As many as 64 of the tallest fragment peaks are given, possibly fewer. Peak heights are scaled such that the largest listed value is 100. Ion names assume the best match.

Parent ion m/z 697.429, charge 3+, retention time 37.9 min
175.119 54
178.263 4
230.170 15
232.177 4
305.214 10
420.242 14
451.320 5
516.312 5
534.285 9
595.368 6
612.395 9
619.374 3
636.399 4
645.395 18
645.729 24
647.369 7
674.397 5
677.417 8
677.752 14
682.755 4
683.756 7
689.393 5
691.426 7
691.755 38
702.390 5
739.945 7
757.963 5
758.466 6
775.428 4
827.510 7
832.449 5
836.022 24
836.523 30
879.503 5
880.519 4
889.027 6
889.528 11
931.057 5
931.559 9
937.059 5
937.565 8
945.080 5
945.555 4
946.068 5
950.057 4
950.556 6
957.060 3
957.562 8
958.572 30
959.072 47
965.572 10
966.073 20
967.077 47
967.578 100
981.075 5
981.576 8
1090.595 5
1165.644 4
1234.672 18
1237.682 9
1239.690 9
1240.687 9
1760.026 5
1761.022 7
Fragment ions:
  175.12 y1
  612.40 y5
  836.02 y12^2
  420.24 b1
  534.29 b2
  647.37 b3
  775.43 b4
  832.45 b5
  739.95 b8^2
  595.37 y5-NH3
  827.51 y12-NH3^2
  619.37 a3
  691.43 parent-H2O^3
  691.76 parent-NH3^3
  305.21 intact tag
  836.52 y12^2 iso1
Leading candidate: [TMTpro]-DNIQGITK[TMTpro]PAIRR (99%)
Mods: a TMTpro tag on the N-terminus and a TMTpro tag on K8; Intensity explained: 30%; Bond coverage: 7 of 12; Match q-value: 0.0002; Protein: Histone H4 (H4c1, P62806); Residues: 25-37; Protein's organism: Mus musculus; Observed mass: 2089.265 Da

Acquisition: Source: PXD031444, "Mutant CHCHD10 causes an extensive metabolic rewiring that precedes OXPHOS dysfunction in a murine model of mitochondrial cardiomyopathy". Origin (species): Mus musculus. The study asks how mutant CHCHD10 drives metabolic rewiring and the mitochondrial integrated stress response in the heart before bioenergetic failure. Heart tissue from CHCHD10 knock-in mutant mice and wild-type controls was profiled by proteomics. Sample conditions: material: heart. Protease for the digest: trypsin. Instrument and fragmentation method: Orbitrap Fusion Lumos, HCD.